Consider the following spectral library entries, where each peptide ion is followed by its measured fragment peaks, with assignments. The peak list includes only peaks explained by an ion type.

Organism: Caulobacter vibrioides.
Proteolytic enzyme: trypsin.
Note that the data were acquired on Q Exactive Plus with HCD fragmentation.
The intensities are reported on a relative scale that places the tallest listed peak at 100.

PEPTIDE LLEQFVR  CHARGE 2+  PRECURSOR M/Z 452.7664
```text
ion 791.441: 10.7 (y6+)
ion 678.356: 35.8 (y5+)
ion 660.349: 4.0 (y5-H2O+)
ion 549.315: 12.9 (y4+)
ion 532.287: 1.6 (y4-NH3+)
ion 421.255: 6.8 (y3+)
ion 404.230: 1.7 (y3-NH3+)
ion 274.186: 3.6 (y2+)
ion 258.107: 2.7 (int. EQ)
ion 257.160: 1.4 (y2-NH3+)
ion 243.134: 2.3 (int. LE)
ion 240.098: 2.3 (int. EQ-H2O)
ion 227.175: 10.0 (b2+)
ion 215.139: 2.1 (int. LE-CO)
ion 199.180: 41.1 (a2+)
ion 175.119: 11.6 (y1+)
ion 120.081: 5.1 (imm. F)
ion 86.097: 100.0 (imm. L/I)
ion 84.045: 1.7 (imm. E-H2O)
ion 72.082: 4.6 (imm. V)
```
Estimated confidence: 99%

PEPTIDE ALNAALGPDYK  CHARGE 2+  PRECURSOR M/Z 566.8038
```text
ion 948.479: 14.5 (y9+)
ion 931.455: 24.2 (y9-NH3+)
ion 834.437: 14.1 (y8+)
ion 816.428: 16.9 (y8-H2O+)
ion 763.397: 25.4 (y7+)
ion 692.361: 25.8 (y6+)
ion 579.277: 39.0 (y5+)
ion 522.255: 13.1 (y4+)
ion 441.245: 4.4 (b5+)
ion 433.173: 3.5 (int. GPDY)
ion 370.209: 9.0 (b4+)
ion 310.176: 29.1 (y2+)
ion 299.171: 20.6 (b3+)
ion 270.108: 6.4 (int. GPD)
ion 257.125: 17.2 (int. NAA)
ion 228.134: 7.6 (int. LN)
ion 213.087: 5.5 (int. PD)
ion 186.087: 13.9 (int. NA)
ion 185.128: 30.0 (b2+)
ion 158.092: 11.5 (int. NA-CO)
ion 157.133: 70.6 (a2+)
ion 147.113: 27.4 (y1+)
ion 143.082: 3.8 (int. AA)
ion 136.075: 6.3 (imm. Y)
ion 130.086: 10.8 (y1-NH3+)
ion 129.102: 23.4 (y1-H2O+)
ion 115.087: 4.1 (int. AA-CO)
ion 88.040: 5.6 (imm. D)
ion 87.056: 22.0 (imm. N)
ion 86.097: 100.0 (imm. L/I)
ion 84.081: 15.5 (imm. K-NH3)
```
Estimated confidence: 99%